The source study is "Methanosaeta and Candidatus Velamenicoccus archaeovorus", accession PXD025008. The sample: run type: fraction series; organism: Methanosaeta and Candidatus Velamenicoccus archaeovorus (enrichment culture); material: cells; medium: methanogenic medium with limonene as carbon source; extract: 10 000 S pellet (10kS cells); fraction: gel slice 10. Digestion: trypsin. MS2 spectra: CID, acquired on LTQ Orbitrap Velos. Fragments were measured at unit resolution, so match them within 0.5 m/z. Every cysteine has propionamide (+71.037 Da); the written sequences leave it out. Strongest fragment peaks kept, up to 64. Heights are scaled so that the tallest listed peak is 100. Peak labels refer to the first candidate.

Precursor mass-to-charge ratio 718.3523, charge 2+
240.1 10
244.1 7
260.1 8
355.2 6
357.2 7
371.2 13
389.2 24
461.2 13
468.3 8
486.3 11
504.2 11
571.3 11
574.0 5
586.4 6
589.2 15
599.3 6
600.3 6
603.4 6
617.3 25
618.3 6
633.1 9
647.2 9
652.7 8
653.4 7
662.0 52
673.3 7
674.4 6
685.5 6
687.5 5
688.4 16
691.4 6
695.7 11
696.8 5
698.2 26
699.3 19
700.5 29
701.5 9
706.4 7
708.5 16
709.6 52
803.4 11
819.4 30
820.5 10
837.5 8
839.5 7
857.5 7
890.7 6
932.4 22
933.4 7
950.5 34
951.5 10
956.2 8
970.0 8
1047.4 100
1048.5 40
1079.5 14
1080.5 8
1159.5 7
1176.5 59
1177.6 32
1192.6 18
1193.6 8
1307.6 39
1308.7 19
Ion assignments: 1047.4 (b9), 1176.5 (b10), 709.6 (p-H2O^2), 1048.5 (b9 iso1), 1307.6 (y11), 950.5 (y8), 1177.6 (b10 iso1), 819.4 (y7), 617.3 (b5), 389.2 (y3), 932.4 (b8), 1308.7 (y11 iso1), 1192.6 (y10), 688.4 (a6), 589.2 (a5 or b10^2), 1079.5 (y9), 371.2 (y3-H2O), 504.2 (y4), 486.3 (b4), 803.4 (b7), 820.5 (y7 iso1), 951.5 (y8 iso1), 1080.5 (y9 iso1), 1193.6 (y10 iso1), 468.3 (b4-H2O), 260.1 (y2), 1159.5 (b10-NH3), 357.2 (b3), 244.1 (b2), 599.3 (b5-H2O), 618.3 (b5 iso1)
Putative IDs:
1. KDIEMVSEDEKI (confidence 99%)
PTMs: none
Theoretical neutral mass: 1434.6912 Da
Mass error: -0.8 ppm
Matched intensity: 65%
Bonds covered: 9 of 11
Neutral mass: 1434.690 Da
Order taken from the database: V6-S7, K11-I12